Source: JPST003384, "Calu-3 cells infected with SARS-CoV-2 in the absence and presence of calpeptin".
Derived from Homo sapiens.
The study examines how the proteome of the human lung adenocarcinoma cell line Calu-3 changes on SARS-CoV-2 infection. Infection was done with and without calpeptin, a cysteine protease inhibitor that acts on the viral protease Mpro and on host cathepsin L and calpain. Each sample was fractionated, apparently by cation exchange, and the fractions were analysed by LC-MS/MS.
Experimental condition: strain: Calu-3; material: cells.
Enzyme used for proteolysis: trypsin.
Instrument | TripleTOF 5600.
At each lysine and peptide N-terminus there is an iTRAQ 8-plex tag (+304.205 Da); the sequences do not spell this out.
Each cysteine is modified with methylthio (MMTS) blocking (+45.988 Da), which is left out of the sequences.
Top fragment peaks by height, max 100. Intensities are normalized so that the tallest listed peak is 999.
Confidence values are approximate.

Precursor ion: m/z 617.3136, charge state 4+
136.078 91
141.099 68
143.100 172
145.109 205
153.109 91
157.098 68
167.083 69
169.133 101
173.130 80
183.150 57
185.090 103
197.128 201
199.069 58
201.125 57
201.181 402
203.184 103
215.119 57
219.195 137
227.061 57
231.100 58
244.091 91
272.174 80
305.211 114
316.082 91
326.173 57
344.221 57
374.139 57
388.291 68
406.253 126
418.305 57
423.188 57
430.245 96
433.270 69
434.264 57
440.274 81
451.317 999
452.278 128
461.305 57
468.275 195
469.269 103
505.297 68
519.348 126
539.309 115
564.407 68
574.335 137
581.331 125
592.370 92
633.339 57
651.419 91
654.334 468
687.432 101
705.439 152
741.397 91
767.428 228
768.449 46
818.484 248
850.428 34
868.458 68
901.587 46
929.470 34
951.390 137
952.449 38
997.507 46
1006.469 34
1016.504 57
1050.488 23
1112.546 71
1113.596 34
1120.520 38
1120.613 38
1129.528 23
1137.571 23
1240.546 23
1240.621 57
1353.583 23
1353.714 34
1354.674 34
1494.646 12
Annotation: 451.317 -> y(1), 564.407 -> y(2), 929.470 -> y(5), 1016.504 -> y(6), 1354.674 -> y(9), 850.428 -> y(12)^2, 468.275 -> b(1), 539.309 -> b(2), 654.334 -> b(3), 767.428 -> b(4), 868.458 -> b(5), 997.507 -> b(6), 1112.546 -> b(7), 1240.621 -> b(8), 440.274 -> a(1), 136.078 -> Imm-Y, 305.211 -> tag ion
ID: YADLTEDQLPSCESLK (99%)
Calculated mass: 2465.2279 Da
Precursor mass error: -1.1 ppm
Backbone bonds with an ion: 12 of 15
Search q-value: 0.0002
From protein: Phosphoglycerate mutase 1 (PGAM1, P18669)
Protein's organism: Homo sapiens
Precursor neutral mass: 2465.225 Da
Stretches of unproven order: L9-P10, C12-S14